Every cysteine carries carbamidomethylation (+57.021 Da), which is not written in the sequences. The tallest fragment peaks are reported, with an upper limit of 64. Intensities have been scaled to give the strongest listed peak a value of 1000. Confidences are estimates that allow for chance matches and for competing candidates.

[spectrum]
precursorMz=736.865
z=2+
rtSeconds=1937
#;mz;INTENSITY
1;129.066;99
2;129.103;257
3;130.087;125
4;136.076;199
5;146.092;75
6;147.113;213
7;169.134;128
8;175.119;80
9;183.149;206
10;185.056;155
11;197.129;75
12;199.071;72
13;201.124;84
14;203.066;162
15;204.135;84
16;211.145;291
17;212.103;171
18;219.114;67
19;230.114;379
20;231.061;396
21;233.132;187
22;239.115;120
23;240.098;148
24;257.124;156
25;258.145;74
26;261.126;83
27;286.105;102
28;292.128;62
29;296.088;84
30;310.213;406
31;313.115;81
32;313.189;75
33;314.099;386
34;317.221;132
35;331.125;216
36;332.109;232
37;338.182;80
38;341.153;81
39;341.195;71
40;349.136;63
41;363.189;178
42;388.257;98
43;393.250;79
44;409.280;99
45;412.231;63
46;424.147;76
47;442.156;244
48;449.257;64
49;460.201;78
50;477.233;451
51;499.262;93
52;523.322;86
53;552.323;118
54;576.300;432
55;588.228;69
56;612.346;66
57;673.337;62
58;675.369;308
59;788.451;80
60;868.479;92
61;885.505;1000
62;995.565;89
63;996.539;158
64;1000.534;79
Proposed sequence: DDTQQPIVVNSEK
Assignment confidence: 0.99
PTMs: none; Molecular formula: C61H101N17O25; Calculated mass: 1471.7155 Da; Explained intensity: 70%; Backbone bonds with an ion: 9 of 12; Source protein: Lipopolysaccharide export system protein LptA (lptA, B4EXK0); Organism: Proteus mirabilis
Annotation:
129.103 → y(1)-H2O
130.087 → y(1)-NH3
147.113 → y(1)
183.149 → internal-PI-CO
203.066 → a(2)
211.145 → internal-PI
212.103 → internal-TQ-H2O
230.114 → internal-TQ
231.061 → b(2)
257.124 → internal-QQ
258.145 → y(2)-H2O
310.213 → internal-PIV
313.115 → internal-NSE-H2O
313.189 → internal-VVN
314.099 → b(3)-H2O
331.125 → internal-NSE
332.109 → b(3)
363.189 → y(3)
409.280 → internal-PIVV
442.156 → b(4)-H2O
460.201 → y(4)-NH3
477.233 → y(4)
523.322 → internal-PIVVN
576.300 → y(5)
588.228 → b(5)
675.369 → y(6)
788.451 → y(7)
868.479 → y(8)-NH3
885.505 → y(8)
995.565 → y(9)-H2O
996.539 → y(9)-NH3

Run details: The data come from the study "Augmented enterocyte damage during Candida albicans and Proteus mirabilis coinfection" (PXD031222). The study's record names Candida albicans and Proteus mirabilis HI4320. The sample: strain: HI4320; medium: KBM cell culture medium; treatment: none (unconditioned medium); time: 5 h. The protease used was trypsin. MS used: Q Exactive HF.